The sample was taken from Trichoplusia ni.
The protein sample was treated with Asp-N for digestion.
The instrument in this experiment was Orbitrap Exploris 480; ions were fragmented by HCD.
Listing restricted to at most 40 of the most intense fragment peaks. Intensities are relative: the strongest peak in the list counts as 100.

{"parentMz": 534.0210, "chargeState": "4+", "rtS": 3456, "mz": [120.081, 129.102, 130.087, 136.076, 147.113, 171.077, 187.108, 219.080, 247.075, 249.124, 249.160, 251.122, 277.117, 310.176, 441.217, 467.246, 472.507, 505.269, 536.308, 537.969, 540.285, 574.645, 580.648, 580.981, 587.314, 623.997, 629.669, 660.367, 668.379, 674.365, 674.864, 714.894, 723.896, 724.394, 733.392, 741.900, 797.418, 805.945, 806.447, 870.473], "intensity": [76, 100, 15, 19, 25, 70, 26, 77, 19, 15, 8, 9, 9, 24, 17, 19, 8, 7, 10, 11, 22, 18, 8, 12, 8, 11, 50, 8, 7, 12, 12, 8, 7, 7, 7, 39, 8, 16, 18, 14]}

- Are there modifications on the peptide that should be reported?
  No, nothing to report.

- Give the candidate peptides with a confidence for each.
  DMFEKYGRITSHKVMYK
Confidence in the match: 0.99

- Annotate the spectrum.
  147.113,y1
310.176,y2
441.217,y3
540.285,y4
668.379,y5
660.367,y11 2+
741.900,y12 2+
805.945,y13 2+
870.473,y14 2+
580.648,y14 3+
629.669,y15 3+
472.507,y15 4+
247.075,b2
129.102,y1-H2O
130.087,y1-NH3
733.392,y12-NH3 2+
219.080,a2
249.124,internal FE-CO
277.117,internal FE
120.081,Imm-F
136.076,Imm-Y
580.981,y14 3+ iso1
806.447,y13 2+ iso1